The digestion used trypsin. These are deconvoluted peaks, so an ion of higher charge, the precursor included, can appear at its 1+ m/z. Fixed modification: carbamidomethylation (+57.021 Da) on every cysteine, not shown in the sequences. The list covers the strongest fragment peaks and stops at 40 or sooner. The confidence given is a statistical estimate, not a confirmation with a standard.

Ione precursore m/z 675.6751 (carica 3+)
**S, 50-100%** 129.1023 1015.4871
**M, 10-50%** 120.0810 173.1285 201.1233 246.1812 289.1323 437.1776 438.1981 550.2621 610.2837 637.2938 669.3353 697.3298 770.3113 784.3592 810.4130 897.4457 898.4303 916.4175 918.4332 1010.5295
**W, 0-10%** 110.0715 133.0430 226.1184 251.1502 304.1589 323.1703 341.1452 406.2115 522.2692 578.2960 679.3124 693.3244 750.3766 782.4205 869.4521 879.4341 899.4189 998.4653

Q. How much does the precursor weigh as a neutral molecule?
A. First m/z − 1.00728, then × 3: 2024.003 Da.

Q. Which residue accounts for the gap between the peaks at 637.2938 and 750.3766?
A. Difference 113.0828, in line with leucine or isoleucine (L/I) (residue mass 113.0841).

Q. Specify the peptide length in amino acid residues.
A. A total of 18 residues.

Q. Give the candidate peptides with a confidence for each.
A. ISPSDHLFIPPQDTACKV (confidence 0.99)

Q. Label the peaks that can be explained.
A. 110.0715 [Imm-H], 120.0810 [Imm-F], 133.0430 [Imm-C(cam)], 173.1285 [a2], 201.1233 [b2], 226.1184 [int PQ], 246.1812 [y2], 251.1502 [int HL], 289.1323 [int CK], 323.1703 [int PPQ], 341.1452 [int PQD], 406.2115 [y3], 437.1776 [int PSDH], 438.1981 [int PPQD], 550.2621 [int PSDHL], 578.2960 [y5], 610.2837 [int PPQDTA], 637.2938 [b6], 693.3244 [y6], 697.3298 [int PSDHLF], 750.3766 [b7], 810.4130 [b15++], 869.4521 [a8], 879.4341 [b8-H2O], 897.4457 [b8], 918.4332 [y8], 998.4653 [y9-NH3], 1010.5295 [b9], 1015.4871 [y9]

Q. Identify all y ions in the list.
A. y2, y3, y5, y6, y8 and y9.

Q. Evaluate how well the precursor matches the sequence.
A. theoretical_mz=675.6752; error=-0.1 ppm.

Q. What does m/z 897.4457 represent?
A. m/z 897.4457 is assigned as b8, that is, the first 8 residues (ISPSDHLF), charge 1+.

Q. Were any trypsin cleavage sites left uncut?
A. 1, namely after K17.